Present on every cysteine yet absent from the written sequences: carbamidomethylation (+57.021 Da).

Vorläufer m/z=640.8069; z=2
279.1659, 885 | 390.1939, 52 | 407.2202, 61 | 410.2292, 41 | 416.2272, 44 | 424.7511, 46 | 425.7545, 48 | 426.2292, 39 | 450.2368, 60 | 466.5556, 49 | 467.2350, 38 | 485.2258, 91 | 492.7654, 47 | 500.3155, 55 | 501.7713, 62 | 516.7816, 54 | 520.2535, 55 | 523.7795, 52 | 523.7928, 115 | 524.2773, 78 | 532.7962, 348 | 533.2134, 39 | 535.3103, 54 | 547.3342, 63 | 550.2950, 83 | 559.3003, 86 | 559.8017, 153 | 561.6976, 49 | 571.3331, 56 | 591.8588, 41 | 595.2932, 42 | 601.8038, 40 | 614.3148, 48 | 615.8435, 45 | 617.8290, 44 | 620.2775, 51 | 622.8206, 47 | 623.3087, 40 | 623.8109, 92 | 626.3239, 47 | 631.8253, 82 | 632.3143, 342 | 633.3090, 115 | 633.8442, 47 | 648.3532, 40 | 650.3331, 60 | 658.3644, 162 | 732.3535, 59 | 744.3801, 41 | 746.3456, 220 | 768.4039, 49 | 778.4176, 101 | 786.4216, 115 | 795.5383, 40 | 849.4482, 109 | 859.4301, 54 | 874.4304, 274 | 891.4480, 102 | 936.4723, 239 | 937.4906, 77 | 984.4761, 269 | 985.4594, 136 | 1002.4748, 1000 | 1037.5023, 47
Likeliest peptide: SEQSAKDKQPY (99%)
Chemical formula: C54H85N15O21; Mass error: -4.1 ppm; Bonds covered: 7 of 10; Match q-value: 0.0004; Protein match: High mobility group protein B2 (HMGB2, P26583); Position in protein: 134-144; Organism: Homo sapiens; Precursor neutral mass: 1279.599 Da; Order taken from the database: S1-Q3, P10-Y11
Assigned peaks:
279.1659, 885 ? | 390.1939, 52 ? | 407.2202, 61 ? | 410.2292, 41 ? | 416.2272, 44 y7-H2O++ | 424.7511, 46 ? | 425.7545, 48 ? | 426.2292, 39 ? | 450.2368, 60 ? | 466.5556, 49 ? | 467.2350, 38 ? | 485.2258, 91 ? | 492.7654, 47 ? | 500.3155, 55 ? | 501.7713, 62 ? | 516.7816, 54 ? | 520.2535, 55 ? | 523.7795, 52 y9-H2O++ | 523.7928, 115 ? | 524.2773, 78 y9-NH3++ | 532.7962, 348 ? | 533.2134, 39 ? | 535.3103, 54 ? | 547.3342, 63 ? | 550.2950, 83 ? | 559.3003, 86 ? | 559.8017, 153 ? | 561.6976, 49 ? | 571.3331, 56 ? | 591.8588, 41 ? | 595.2932, 42 ? | 601.8038, 40 ? | 614.3148, 48 ? | 615.8435, 45 ? | 617.8290, 44 ? | 620.2775, 51 ? | 622.8206, 47 ? | 623.3087, 40 ? | 623.8109, 92 ? | 626.3239, 47 ? | 631.8253, 82 prec-H2O++ | 632.3143, 342 prec-NH3++ | 633.3090, 115 y5-NH3 | 633.8442, 47 ? | 648.3532, 40 ? | 650.3331, 60 y5 | 658.3644, 162 ? | 732.3535, 59 ? | 744.3801, 41 ? | 746.3456, 220 b7 | 768.4039, 49 ? | 778.4176, 101 y6 | 786.4216, 115 ? | 795.5383, 40 ? | 849.4482, 109 y7 | 859.4301, 54 ? | 874.4304, 274 b8 | 891.4480, 102 ? | 936.4723, 239 y8 | 937.4906, 77 y8 iso1 | 984.4761, 269 b9-H2O | 985.4594, 136 b9-NH3 | 1002.4748, 1000 b9 | 1037.5023, 47 ?

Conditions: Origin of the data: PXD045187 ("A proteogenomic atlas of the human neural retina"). The origin of the sample is Homo sapiens. Experimental condition: material: neural retina; clinical group: healthy (no visual impairment). Digestion enzyme: chymotrypsin. MS used: timsTOF Pro 2.